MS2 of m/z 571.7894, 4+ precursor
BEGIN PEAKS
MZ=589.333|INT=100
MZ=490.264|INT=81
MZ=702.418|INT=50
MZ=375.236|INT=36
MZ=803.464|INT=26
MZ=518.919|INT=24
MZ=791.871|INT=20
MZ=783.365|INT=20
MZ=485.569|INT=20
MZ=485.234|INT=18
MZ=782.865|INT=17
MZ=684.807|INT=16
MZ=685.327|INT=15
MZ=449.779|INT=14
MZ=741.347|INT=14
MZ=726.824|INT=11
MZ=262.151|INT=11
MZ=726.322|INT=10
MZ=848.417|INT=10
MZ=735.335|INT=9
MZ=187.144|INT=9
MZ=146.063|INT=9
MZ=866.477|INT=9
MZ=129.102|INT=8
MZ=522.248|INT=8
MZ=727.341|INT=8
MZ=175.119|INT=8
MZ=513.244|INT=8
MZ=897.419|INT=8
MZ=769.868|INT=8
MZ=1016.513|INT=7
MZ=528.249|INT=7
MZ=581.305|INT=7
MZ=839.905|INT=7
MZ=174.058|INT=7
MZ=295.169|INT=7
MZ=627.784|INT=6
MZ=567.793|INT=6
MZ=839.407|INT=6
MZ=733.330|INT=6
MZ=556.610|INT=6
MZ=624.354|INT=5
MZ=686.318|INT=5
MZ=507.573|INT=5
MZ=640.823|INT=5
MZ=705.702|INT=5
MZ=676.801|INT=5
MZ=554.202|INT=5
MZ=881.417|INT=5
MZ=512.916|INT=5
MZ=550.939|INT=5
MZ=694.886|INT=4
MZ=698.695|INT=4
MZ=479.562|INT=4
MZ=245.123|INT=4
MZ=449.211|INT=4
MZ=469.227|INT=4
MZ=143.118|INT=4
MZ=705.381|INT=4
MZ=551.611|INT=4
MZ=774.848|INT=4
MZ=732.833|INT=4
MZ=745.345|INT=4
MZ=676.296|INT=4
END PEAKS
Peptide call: (ac)-MENHKSNNKENITIVDISR - fairly confident
Chemical formula: C94H158N30O34S
Share of listed intensity explained: 64%
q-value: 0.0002
Taxon: Homo sapiens
Measured neutral mass: 2283.128 Da
Residues the ladder does not order: E2-H4, K5-E10
What each peak is:
146.063	a1
174.058	b1
175.119	y1
245.123	y2-NH3
262.151	y2
295.169	y5++
375.236	y3
449.779	y8-H2O++
490.264	y4
528.249	b13+++
554.202	b4
589.333	y5
627.784	b10++
676.296	b11-NH3++
676.801	b11-NH3++ isotope
684.807	b11++
702.418	y6
732.833	b12-NH3++
733.330	b12-NH3++ isotope
741.347	b12++
782.865	b13-H2O++
783.365	b13-NH3++
791.871	b13++
803.464	y7
839.407	b14-H2O++
839.905	b14-NH3++
848.417	b14++

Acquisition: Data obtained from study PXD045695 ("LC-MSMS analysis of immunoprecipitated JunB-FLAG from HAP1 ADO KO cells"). The specimen is from Homo sapiens. Sample details: strain: HAP1; material: cells; genotype: ADO knockout, transfected with JUNB-FLAG plasmid; health: chronic myelogenous leukemia derived cell line; treatment: non-targeting control siRNA; dose: 25 nM siRNA; medium: IMDM; extract: JUNB-FLAG immunoprecipitation (Flag-Trap), Arg-C digest. Instrument: Orbitrap Eclipse; fragmentation: HCD.